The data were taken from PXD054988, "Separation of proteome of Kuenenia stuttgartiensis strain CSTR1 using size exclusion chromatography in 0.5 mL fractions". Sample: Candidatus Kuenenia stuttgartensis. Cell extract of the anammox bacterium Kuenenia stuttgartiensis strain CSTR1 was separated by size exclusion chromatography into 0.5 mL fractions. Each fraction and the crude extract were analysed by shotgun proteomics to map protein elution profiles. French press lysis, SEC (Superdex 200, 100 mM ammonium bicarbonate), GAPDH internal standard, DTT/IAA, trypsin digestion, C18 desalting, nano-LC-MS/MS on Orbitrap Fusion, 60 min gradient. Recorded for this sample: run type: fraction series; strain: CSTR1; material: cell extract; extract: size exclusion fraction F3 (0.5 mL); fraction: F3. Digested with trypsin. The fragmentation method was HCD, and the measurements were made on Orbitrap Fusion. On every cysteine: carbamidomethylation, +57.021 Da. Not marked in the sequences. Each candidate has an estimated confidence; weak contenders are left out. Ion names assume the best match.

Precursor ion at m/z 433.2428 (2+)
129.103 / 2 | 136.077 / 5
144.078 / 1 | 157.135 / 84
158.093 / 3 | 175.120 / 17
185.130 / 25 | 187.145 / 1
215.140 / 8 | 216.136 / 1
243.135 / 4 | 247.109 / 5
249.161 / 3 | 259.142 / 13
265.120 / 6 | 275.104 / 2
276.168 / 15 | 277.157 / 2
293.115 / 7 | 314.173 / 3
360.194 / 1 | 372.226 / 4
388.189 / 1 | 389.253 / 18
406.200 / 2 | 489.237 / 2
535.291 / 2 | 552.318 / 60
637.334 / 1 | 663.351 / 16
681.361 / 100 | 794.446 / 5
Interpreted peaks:
| m/z | ion |
|---|---|
| 175.12 | y1 |
| 552.32 | y4 |
| 681.36 | y5 |
| 794.45 | y6 |
| 185.13 | b2 |
| 314.17 | b3 |
| 158.09 | y1-NH3 |
| 535.29 | y4-NH3 |
| 663.35 | y5-H2O |
| 157.14 | a2 |
| 215.14 | int. IE-CO |
| 243.14 | int. IE |
| 247.11 | int. TY-H2O |
| 249.16 | int. YI-CO |
| 265.12 | int. TY |
| 277.16 | int. YI |
| 136.08 | immonium Y |
Sequence: AIETYIR
Probability: 80%
Also possible: AIEYTIR, probability 15%